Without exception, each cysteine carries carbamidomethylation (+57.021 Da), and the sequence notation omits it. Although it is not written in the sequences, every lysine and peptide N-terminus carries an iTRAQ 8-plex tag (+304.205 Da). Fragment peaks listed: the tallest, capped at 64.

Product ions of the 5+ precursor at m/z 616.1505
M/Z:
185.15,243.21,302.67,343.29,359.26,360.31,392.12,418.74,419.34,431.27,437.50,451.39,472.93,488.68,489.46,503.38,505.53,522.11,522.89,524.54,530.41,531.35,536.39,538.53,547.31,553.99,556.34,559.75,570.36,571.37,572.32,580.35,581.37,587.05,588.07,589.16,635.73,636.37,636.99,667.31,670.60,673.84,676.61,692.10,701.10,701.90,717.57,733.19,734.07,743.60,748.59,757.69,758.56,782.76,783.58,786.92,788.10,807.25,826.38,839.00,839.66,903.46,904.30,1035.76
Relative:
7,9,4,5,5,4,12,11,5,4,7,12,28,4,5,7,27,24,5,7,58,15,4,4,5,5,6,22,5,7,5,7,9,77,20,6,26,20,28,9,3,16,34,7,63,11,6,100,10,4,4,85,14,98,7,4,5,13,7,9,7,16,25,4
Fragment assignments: {"y3": 392.12, "y6 2+": 359.26, "y8 2+": 472.93, "y9 2+": 530.41, "y10 2+": 587.05, "y11 2+": 636.37, "y12 2+": 701.10, "y13 2+": 757.69, "y14 2+": 807.25, "b7 2+": 676.61, "b8 2+": 733.19, "b9 2+": 782.76, "b10 2+": 839.00, "b11 2+": 903.46, "b2 2+ or y11-H2O 3+": 418.74, "y13 3+ or y4": 505.53}
Likeliest peptide: KVIEASDIVLEVLDARDPLGCR, very high
Mods: only the fixed ones | Calculated mass: 3075.7212 Da | Precursor mass error: -1.6 ppm | Share of listed intensity explained: 61% | Cleavages seen: 10 of 21 | Protein match: Guanine nucleotide-binding protein-like 3 (Gnl3, Q811S9) | Residues: 134-155 | Neutral mass: 3075.716 Da

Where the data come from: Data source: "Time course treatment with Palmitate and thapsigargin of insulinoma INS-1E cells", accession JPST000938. The analysed material came from Rattus rattus. The enzyme used for digestion was trypsin. Instrument: LTQ Orbitrap Velos; fragmentation: CID. Low-resolution MS/MS; allow 0.5 m/z on fragment masses.